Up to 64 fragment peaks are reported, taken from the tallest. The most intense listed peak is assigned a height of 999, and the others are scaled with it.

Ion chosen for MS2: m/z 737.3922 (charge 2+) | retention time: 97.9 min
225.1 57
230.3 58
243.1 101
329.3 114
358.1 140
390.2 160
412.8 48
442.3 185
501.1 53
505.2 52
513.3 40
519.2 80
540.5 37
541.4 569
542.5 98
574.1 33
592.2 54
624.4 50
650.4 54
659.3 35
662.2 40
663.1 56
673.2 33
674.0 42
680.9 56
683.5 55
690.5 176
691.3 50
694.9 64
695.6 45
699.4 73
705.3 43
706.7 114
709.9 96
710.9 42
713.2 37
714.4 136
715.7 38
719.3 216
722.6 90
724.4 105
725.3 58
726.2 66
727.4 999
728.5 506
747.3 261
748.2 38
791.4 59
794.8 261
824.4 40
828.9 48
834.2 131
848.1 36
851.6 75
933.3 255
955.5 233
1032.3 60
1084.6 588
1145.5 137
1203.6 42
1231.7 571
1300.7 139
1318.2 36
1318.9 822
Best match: (+229.16)-VLVWPMEFSH
Reliability: 99%
Chemical formula: C68[13C]4H105N14[15N]O16S | Calculated monoisotopic mass: 1472.7689 Da | Cleavage: one end was not made by the enzyme | Order taken from the database: P5-M6
Ions assigned:
y(2)-H2O: 225.1
y(2): 243.1
b(1): 329.3
y(3): 390.2
b(2): 442.3
y(4): 519.2
b(3): 541.4
b(3) M+1: 542.5
a(4): 699.4
b(4): 727.4
y(6): 747.3
y(6) M+1: 748.2
y(7): 933.3
b(6): 955.5
b(7): 1084.6
y(9): 1145.5
b(8): 1231.7
b(9)-H2O: 1300.7
b(9): 1318.9

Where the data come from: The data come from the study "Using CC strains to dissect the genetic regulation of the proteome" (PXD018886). The biological material was derived from Mus musculus. Sample conditions: material: liver; strain: Collaborative Cross inbred strains (mixed); mixed: 10 Collaborative Cross mice of both sexes plus pooled reference channel. The proteins underwent trypsin digestion. Instrument: Orbitrap Fusion Lumos; fragmentation: CID. Fragment masses are of low resolution, good to about 0.5 m/z.